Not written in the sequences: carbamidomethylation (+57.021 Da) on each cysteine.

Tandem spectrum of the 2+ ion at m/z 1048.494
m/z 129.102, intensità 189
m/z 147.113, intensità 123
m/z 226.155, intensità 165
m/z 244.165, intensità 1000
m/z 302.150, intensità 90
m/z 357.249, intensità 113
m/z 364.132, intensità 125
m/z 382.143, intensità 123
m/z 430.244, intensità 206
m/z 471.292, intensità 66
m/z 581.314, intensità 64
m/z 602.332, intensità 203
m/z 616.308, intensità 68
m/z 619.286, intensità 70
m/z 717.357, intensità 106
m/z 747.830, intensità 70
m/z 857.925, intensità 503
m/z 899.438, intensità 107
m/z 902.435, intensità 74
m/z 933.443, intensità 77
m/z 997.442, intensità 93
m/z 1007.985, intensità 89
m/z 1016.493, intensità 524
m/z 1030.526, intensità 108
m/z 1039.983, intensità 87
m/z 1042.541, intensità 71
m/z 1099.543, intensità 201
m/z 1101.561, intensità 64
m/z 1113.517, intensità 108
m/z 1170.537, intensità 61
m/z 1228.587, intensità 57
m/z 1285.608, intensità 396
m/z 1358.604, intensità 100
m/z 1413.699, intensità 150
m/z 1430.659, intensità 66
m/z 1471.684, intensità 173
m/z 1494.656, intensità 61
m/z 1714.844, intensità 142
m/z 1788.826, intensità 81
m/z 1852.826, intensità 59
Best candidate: FSM(ox)PGFKGEGPEVDMNLPK, probability 99%
Modifications: oxidation on M3
Formula: C93H142N22O29S2
Monoisotopic mass: 2094.9754 Da
Intensity explained: 84%
Bonds covered: 11 of 18
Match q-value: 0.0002
Source protein: Neuroblast differentiation-associated protein AHNAK (AHNAK, Q09666)
Position in protein: 1518-1536
Peak labels: 129.102 [y1-H2O], 147.113 [y1], 226.155 [y2-H2O], 244.165 [y2], 302.150 [internal PGF], 357.249 [y3], 364.132 [b3-H2O], 382.143 [b3], 430.244 [internal PGFK], 471.292 [y4], 602.332 [y5], 616.308 [internal PGFKGE], 619.286 [b6-CH4SO], 717.357 [y6], 747.830 [b14(2+)], 857.925 [y16(2+)], 933.443 [b9-CH4SO], 997.442 [b9], 1016.493 [precursor-CH4SO(2+)], 1039.983 [precursor-NH3(2+)], 1099.543 [y10], 1228.587 [y11], 1285.608 [y12], 1413.699 [y13], 1430.659 [b14-CH4SO], 1494.656 [b14], 1714.844 [y16], 1788.826 [b17-CH4SO], 1852.826 [b17]

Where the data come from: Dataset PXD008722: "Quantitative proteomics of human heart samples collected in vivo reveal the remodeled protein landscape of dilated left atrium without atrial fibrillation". The material is from Homo sapiens. Experimental condition: material: right atrium biopsy; clinical group: mitral valve regurgitation; fraction: 1. Proteins were digested with trypsin. Mass spectrometer: Q Exactive. Fragmentation method: HCD.